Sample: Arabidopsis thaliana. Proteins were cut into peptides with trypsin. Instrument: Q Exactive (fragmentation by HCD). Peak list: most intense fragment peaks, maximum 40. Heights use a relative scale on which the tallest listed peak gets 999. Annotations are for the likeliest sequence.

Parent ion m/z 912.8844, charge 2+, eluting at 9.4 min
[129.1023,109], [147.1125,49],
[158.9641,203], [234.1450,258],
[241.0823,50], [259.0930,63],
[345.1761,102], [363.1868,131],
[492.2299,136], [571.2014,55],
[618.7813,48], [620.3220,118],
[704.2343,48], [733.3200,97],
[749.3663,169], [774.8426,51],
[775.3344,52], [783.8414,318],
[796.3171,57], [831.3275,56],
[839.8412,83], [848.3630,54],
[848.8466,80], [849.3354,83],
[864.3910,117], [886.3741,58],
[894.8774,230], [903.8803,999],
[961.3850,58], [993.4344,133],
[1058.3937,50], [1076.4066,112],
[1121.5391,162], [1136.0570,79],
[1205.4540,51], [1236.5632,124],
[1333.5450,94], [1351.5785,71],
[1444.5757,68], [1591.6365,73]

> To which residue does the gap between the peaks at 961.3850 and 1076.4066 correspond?
Peak-to-peak difference 115.0216; matches aspartate (D), residue mass 115.0269.

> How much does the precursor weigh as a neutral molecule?
The value is 1823.754 Da, the product of (m/z − 1.00728) and 2.

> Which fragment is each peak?
147.1125 y1
234.1450 y2
363.1868 y3
492.2299 y4
620.3220 y5
749.3663 y6
864.3910 y7
993.4344 y8
1121.5391 y9
1236.5632 y10
618.7813 y10^2
1351.5785 y11
733.3200 y12^2
783.8414 y13^2
848.3630 y14^2
259.0930 b2
704.2343 b6
961.3850 b8
1076.4066 b9
1205.4540 b10
1333.5450 b11
1591.6365 b13
796.3171 b13^2
839.8412 b14^2
129.1023 y1-H2O
345.1761 y3-H2O
774.8426 y13-H2O^2
775.3344 y13-NH3^2
241.0823 b2-H2O
571.2014 b5-H2O
1058.3937 b9-H2O
1444.5757 b12-H2O
831.3275 b14-NH3^2
903.8803 precursor-H2O^2

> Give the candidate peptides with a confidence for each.
EETNDDKEDEKEESK, probability 99%

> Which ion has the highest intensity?
m/z 903.8803 represents precursor-H2O^2, namely the whole peptide after loss of water.

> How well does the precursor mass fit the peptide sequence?
The calculated m/z is 912.8845, so the error is -0.1 ppm.

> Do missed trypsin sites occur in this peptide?
Cleavage did not occur after K7 and K11; the total is 2.

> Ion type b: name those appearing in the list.
b2, b6, b8, b9, b10, b11, b13 and b14.